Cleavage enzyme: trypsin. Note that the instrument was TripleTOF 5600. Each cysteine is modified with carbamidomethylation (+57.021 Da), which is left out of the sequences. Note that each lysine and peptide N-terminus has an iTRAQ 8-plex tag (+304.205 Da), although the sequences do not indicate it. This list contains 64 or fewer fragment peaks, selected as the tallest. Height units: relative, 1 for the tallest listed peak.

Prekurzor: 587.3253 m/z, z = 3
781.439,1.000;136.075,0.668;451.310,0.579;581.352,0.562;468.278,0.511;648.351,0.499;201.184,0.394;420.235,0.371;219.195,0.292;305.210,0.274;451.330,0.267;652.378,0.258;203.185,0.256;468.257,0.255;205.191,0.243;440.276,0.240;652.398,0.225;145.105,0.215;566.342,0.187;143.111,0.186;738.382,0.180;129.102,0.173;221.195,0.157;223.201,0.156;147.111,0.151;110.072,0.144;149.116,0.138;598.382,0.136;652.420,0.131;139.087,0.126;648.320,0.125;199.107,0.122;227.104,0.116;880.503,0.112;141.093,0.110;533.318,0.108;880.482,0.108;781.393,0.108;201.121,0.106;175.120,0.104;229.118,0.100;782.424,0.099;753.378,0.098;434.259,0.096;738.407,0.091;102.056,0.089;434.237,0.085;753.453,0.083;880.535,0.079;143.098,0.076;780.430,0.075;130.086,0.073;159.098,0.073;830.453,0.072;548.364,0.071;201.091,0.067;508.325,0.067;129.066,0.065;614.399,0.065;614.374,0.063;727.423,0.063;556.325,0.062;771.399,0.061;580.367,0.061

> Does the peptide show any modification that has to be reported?
No, none.

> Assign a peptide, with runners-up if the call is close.
YLAEVAAGDDK [secure]

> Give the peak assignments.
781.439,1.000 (b4);136.075,0.668 (imm Y);451.310,0.579 (y1);581.352,0.562 (b2);468.278,0.511 (b1);648.351,0.499 (n/a);201.184,0.394 (n/a);420.235,0.371 (n/a);219.195,0.292 (n/a);305.210,0.274 (cleaved tag);451.330,0.267 (n/a);652.378,0.258 (n/a);203.185,0.256 (n/a);468.257,0.255 (n/a);205.191,0.243 (n/a);440.276,0.240 (a1);652.398,0.225 (b3);145.105,0.215 (n/a);566.342,0.187 (y2);143.111,0.186 (n/a);738.382,0.180 (y4);129.102,0.173 (n/a);221.195,0.157 (n/a);223.201,0.156 (n/a);147.111,0.151 (n/a);110.072,0.144 (n/a);149.116,0.138 (n/a);598.382,0.136 (n/a);652.420,0.131 (n/a);139.087,0.126 (n/a);648.320,0.125 (n/a);199.107,0.122 (n/a);227.104,0.116 (n/a);880.503,0.112 (b5);141.093,0.110 (n/a);533.318,0.108 (n/a);880.482,0.108 (y6);781.393,0.108 (n/a);201.121,0.106 (n/a);175.120,0.104 (n/a);229.118,0.100 (n/a);782.424,0.099 (n/a);753.378,0.098 (n/a);434.259,0.096 (n/a);738.407,0.091 (n/a);102.056,0.089 (imm E);434.237,0.085 (n/a);753.453,0.083 (n/a);880.535,0.079 (n/a);143.098,0.076 (n/a);780.430,0.075 (n/a);130.086,0.073 (n/a);159.098,0.073 (n/a);830.453,0.072 (n/a);548.364,0.071 (n/a);201.091,0.067 (n/a);508.325,0.067 (n/a);129.066,0.065 (n/a);614.399,0.065 (n/a);614.374,0.063 (n/a);727.423,0.063 (n/a);556.325,0.062 (n/a);771.399,0.061 (n/a);580.367,0.061 (n/a)